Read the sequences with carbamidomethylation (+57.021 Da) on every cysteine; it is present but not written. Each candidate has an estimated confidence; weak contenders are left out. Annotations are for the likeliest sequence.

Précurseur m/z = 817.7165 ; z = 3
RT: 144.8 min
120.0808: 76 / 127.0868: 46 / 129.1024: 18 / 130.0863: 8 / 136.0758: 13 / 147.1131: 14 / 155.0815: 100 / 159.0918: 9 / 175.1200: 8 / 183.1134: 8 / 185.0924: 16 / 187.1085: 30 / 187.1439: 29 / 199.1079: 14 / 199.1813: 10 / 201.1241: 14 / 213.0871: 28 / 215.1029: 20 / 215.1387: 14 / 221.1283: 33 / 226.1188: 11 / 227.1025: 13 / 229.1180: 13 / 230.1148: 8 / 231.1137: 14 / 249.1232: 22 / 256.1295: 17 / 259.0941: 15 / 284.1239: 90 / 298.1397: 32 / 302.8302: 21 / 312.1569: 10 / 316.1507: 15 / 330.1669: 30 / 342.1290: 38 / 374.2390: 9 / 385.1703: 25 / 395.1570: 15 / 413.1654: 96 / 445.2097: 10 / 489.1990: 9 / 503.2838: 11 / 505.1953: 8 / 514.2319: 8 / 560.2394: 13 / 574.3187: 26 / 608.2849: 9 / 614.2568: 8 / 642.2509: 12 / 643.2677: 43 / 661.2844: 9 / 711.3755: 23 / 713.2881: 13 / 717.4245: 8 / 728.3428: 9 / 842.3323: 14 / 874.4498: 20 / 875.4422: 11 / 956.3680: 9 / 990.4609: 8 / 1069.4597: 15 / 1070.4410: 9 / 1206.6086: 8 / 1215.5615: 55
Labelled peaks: F immonium (120.08); a2+ (127.09); y1-H2O+ (129.10); y1-NH3+ (130.09); Y immonium (136.08); y1+ (147.11); b2+ (155.08); int VT-H2O (183.11); int DV-CO (187.11); int TI-CO (187.14); int PE-CO (199.11); int VT (201.12); int DV (215.10); int TI (215.14); int FT-CO (221.13); int PE (227.10); int ID (229.12); int FT-H2O (231.11); int FT (249.12); a3+ (256.13); int EE (259.09); b3+ (284.12); int DVT-H2O (298.14); int TID-H2O (312.16); int DVT (316.15); int TID (330.17); int PED (342.13); y3+ (374.24); a4+ (385.17); b4-H2O+ (395.16); b4+ (413.17); int FPED (489.20); y4+ (503.28); int PEDY (505.20); b5+ (560.24); y5+ (574.32); y10++ (608.28); int PEDYH (642.25); b6-H2O+ (643.27); b6+ (661.28); y6+ (711.38); int PEDYHA (713.29); y7+ (874.45); y10+ (1215.56)
Proposed peptide: (+26)-AGEEFTIDVTFPEDYHAENLK
Assignment confidence: 90%
Modified residues: an acetaldehyde adduct on the N-terminus; Calculated mass: 2450.1278 Da; Share of listed intensity explained: 83%; From protein: Trigger factor (tig, B4EU52); Residues: 207-227; Taxon: Proteus mirabilis; Precursor neutral mass: 2450.128 Da; Order not shown by the fragments: A1-G2, I7-F11, P12-D14, N19-L20

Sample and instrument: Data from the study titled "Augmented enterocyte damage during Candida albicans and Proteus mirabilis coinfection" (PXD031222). Species listed for the study: Candida albicans and Proteus mirabilis HI4320. Proteins were digested with trypsin. Mass spectrometer: Q Exactive HF.